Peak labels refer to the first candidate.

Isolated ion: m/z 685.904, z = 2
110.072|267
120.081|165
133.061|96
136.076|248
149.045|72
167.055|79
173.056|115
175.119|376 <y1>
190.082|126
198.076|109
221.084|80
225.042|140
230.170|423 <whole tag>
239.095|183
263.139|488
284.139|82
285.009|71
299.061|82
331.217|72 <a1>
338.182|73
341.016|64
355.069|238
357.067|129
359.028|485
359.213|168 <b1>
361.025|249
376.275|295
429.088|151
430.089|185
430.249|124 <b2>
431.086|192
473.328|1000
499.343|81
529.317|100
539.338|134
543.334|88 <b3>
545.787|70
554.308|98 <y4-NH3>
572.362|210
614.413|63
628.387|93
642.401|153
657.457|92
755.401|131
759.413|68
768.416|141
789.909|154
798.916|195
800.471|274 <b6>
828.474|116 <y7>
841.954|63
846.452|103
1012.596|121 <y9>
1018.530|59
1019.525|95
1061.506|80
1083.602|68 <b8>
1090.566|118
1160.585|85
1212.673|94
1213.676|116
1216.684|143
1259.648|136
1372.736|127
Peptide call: [TMT6plex]-EALSGLPWIR
Confidence: fairly confident
Calculated mass: 1369.7921 Da; Share of listed intensity explained: 19%; Backbone bonds with an ion: 6 of 9; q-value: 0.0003; From protein: Uncharacterized protein (DQK91_01040, A0A6P1ZL82); Protein positions: 122-131; Organism: Oceanidesulfovibrio marinus; Observed mass: 1369.793 Da

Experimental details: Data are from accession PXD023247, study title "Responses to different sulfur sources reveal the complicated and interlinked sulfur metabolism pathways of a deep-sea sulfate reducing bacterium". Species of origin: Oceanidesulfovibrio marinus. Experimental condition: run type: fraction series; strain: CS1; material: cells. Digestion: trypsin. MS/MS on Q Exactive Plus, fragmentation by HCD.